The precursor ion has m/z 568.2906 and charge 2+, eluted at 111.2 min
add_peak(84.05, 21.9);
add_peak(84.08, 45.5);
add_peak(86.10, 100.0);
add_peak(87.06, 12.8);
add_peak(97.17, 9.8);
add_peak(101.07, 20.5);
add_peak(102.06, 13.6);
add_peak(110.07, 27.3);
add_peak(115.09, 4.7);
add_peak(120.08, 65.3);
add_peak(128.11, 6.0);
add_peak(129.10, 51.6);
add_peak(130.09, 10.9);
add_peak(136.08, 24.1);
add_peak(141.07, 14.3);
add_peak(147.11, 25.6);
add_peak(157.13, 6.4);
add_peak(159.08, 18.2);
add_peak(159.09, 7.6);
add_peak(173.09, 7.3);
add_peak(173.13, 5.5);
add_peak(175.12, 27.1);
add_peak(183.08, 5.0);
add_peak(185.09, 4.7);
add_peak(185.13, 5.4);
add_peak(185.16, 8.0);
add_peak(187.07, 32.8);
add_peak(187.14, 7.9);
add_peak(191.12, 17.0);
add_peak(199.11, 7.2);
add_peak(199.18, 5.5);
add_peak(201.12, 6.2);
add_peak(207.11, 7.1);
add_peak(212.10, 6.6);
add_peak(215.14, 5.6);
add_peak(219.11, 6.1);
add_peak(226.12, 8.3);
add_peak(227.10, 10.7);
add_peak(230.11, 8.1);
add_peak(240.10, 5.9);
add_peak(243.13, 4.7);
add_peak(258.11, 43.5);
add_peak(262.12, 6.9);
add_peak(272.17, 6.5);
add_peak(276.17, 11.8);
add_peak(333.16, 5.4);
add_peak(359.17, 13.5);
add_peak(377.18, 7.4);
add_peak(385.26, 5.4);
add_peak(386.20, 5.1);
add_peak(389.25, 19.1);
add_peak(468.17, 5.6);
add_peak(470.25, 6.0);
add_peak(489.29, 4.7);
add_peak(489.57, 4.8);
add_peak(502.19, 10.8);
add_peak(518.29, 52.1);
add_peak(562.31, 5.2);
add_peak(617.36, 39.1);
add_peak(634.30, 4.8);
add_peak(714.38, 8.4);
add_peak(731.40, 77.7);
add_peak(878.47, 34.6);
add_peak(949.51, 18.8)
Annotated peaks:
m/z 175.12: y1
m/z 276.17: y2
m/z 389.25: y3
m/z 518.29: y4
m/z 617.36: y5
m/z 731.40: y6
m/z 878.47: y7
m/z 949.51: y8
m/z 187.07: b2
m/z 258.11: b3
m/z 714.38: y6-NH3
m/z 240.10: b3-H2O
m/z 502.19: b5-NH3
m/z 159.08: a2
m/z 230.11: a3
m/z 187.14: internal IT-CO
m/z 191.12: internal AF-CO
m/z 215.14: internal IT
m/z 219.11: internal AF
m/z 243.13: internal EI
m/z 262.12: internal FN
m/z 333.16: internal AFN
m/z 84.05: immonium E-H2O
m/z 86.10: immonium L/I
m/z 87.06: immonium N
m/z 102.06: immonium E
m/z 120.08: immonium F
Candidates:
- ADAFNVEITR: 0.99
Modifications: none
Error: -0.3 ppm
Intensity explained: 62%
Bond coverage: 8 of 9
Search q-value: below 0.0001
Observed mass: 1134.567 Da

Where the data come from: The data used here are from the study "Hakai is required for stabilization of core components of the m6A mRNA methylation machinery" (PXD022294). The sample was prepared from Drosophila melanogaster. Experimental condition: strain: S2R+; material: cells; genotype: control knockdown (lacZ dsRNA). The protease here was trypsin. Fragmentation: HCD; instrument: Q Exactive Plus.